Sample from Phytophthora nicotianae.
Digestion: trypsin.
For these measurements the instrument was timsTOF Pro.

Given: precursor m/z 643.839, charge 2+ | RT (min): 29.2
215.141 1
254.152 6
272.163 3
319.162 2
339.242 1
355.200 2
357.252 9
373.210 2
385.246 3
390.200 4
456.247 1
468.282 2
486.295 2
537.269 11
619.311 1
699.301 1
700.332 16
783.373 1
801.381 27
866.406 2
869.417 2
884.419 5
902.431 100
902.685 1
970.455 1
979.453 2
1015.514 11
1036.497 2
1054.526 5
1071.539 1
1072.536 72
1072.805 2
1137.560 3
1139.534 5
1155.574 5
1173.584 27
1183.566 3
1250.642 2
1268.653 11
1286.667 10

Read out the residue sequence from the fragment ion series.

Precursor neutral mass is 1285.663 Da (m/z 643.839, charge state 2+).

y ions read from the C-terminal end; the starting point is water plus a proton (19.018):
y ion 319.162: +300.144 = an open gap
y ion 390.200: +71.038 = A
y ion 537.269: +147.069 = F
y ion 700.332: +163.063 = Y
y ion 801.381: +101.049 = T
y ion 902.431: +101.050 = T
y ion 1015.514: +113.083 = L/I
y ion 1072.536: +57.022 = G
y ion 1173.584: +101.048 = T
Gap from the last y ion to MH+: 113.09 = L/I

b series, read from the N-terminus, beginning at a proton (1.007):
b2 215.141: +214.134 = a mass that would fit L/I + T
b3 272.163: +57.022 = G
b4 385.246: +113.083 = L/I
b5 486.295: +101.049 = T

Together the steps give LTGLTTYFA<gap 300.144>, with each open stretch written as its mass. I and L are not distinguished.

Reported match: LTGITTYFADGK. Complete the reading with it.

300.144 = DGK (calculated 300.143)
The whole peptide comes to 1285.655 Da, against 1285.663 measured.

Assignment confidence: 99%
Assigned peaks: 215.141 (b2); 254.152 (b3-H2O); 272.163 (b3); 319.162 (y3); 357.252 (a4); 373.210 (int. TGIT); 385.246 (b4); 390.200 (y4); 468.282 (b5-H2O); 486.295 (b5); 537.269 (y5); 700.332 (y6); 783.373 (y7-H2O); 801.381 (y7); 884.419 (y8-H2O); 902.431 (y8); 1015.514 (y9); 1054.526 (y10-H2O); 1072.536 (y10); 1155.574 (y11-H2O); 1173.584 (y11); 1286.667 (precursor)